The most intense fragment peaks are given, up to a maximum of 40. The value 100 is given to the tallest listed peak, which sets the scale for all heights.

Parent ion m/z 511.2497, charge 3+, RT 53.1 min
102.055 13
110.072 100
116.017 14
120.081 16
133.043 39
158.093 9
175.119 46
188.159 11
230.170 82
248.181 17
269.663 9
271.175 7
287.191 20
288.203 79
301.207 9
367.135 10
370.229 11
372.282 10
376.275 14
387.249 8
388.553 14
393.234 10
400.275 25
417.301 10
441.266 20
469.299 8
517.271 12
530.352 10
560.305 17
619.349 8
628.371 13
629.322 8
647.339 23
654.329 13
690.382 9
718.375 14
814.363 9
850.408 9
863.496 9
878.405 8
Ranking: {"[TMT6plex]-GLC[Carbamidomethyl]SAC[Carbamidomethyl]HNDLR": "very strong, 99%"}
Elemental formula: C58[13C]4H103N20[15N]O20S2; Error: +2.5 ppm; Bond coverage: 9 of 10; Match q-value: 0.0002; Protein match: Sulfhydryl oxidase (QSOX1, A0A8C0PUZ8); Position in protein: 505-515; Taxon: Canis lupus
Marked peaks:
110.072,imm(H)
230.170,cleaved tag
288.203,y2+
175.119,y1+
133.043,imm(C(cam))
400.275,b2+
647.339,b4+
287.191,b1+
560.305,b3+
718.375,b5+
654.329,y5+
517.271,y4+
372.282,a2+
367.135,int. HND
158.093,y1-NH3+
690.382,a5+
814.363,y6+
850.408,a6+
878.405,b6+
629.322,b4-H2O+
271.175,y2-NH3+

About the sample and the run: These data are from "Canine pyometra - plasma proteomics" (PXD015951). The specimen is from Canis lupus familiaris. Recorded for this sample: material: blood plasma. Peptides were produced with trypsin as the protease. MS/MS acquired on Q Exactive Plus.